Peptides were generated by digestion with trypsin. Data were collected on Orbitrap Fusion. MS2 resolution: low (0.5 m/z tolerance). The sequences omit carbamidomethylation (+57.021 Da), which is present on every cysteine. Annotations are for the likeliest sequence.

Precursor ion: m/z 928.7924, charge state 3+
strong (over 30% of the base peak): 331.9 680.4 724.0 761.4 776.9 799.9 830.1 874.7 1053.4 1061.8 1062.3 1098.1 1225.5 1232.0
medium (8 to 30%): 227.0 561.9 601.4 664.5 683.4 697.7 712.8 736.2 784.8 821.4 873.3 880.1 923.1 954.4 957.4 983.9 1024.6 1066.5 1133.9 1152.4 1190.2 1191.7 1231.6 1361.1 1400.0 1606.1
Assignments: none made
Top candidate: no peptide assigned
Precursor neutral mass: 2783.355 Da